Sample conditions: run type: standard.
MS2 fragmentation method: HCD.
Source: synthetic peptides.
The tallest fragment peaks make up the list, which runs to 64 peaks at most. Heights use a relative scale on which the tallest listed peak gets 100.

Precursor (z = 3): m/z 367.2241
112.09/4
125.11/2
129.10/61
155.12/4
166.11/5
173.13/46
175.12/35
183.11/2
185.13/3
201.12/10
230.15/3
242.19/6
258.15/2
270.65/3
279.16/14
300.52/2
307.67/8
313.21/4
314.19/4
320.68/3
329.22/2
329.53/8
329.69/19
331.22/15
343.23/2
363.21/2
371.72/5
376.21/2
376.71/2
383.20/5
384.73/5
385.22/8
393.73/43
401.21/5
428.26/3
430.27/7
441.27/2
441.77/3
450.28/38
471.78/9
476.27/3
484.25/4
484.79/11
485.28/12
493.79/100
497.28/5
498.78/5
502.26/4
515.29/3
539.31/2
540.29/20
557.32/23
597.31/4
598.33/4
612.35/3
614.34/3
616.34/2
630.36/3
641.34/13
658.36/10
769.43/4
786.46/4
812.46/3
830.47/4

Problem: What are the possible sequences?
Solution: LSLKTPERR (99%)

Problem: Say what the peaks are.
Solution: y1 at 175.12 | y2 at 331.22 | y2(2+) at 166.11 | y4 at 557.32 | y4(2+) at 279.16 | y5 at 658.36 | y5(2+) at 329.69 | y6 at 786.46 | y6(2+) at 393.73 | y7(2+) at 450.28 | y7(3+) at 300.52 | y8(2+) at 493.79 | y8(3+) at 329.53 | b2 at 201.12 | y2-H2O at 313.21 | y2-NH3 at 314.19 | y4-H2O at 539.31 | y4-NH3 at 540.29 | y4-NH3(2+) at 270.65 | y5-NH3 at 641.34 | y5-H2O(2+) at 320.68 | y6-H2O(2+) at 384.73 | y7-H2O(2+) at 441.27 | y7-NH3(2+) at 441.77 | y8-H2O(2+) at 484.79 | b2-H2O at 183.11 | b7-NH3(2+) at 376.71 | a2 at 173.13 | int. KT at 230.15 | int. LK at 242.19 | int. SLK at 329.22 | int. LKT at 343.23 | int. PER at 383.20 | int. SLKT at 430.27 | int. TPER at 484.25 | imm(R-NH3) at 112.09 | y8-H2O(2+) M+1 at 485.28